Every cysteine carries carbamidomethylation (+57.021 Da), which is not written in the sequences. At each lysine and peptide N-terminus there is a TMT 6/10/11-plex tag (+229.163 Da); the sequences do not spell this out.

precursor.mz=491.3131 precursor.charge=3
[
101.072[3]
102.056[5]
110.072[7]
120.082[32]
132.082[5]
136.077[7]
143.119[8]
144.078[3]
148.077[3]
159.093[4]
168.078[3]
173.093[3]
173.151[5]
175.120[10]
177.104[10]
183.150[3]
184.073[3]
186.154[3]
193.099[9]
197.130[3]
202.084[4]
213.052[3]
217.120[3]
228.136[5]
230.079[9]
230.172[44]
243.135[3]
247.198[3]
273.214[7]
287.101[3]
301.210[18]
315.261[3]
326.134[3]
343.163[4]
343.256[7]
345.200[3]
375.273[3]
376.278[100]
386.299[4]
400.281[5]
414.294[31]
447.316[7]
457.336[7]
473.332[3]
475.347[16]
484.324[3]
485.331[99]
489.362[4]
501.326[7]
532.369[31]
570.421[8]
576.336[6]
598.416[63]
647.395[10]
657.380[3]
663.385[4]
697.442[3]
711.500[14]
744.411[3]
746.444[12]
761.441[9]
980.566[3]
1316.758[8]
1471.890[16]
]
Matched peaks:
y1 376.28
b3 485.33
b4 598.42
tag ion 230.17
b2 414.29
y3 532.37
b1 301.21
y2 475.35
b5 711.50
y4 647.40
int. ND 230.08
y5 761.44
a4 570.42
a3 457.34
a1 273.21
int. LN 228.14
int. ND-CO 202.08
a2 386.30
int. LND 343.16
int. NDG 287.10
y5-NH3 744.41
b8-NH3 980.57
First choice: ALAILNDGVK
Match probability: 99%
PTMs: only the fixed ones
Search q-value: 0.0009
Protein: Aspartokinase (lysC, Q0KCA5)
Neutral mass: 1470.917 Da
Residues whose order the peaks leave open: none

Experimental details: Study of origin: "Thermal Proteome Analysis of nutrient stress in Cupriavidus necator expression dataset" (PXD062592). Organism: Cupriavidus necator H16. The sample: strain: H16; material: cells. The proteins were cleaved with trypsin. Instrument of acquisition: Q Exactive. Fragment peaks have been charge-reduced to 1+ wherever their charge could be determined.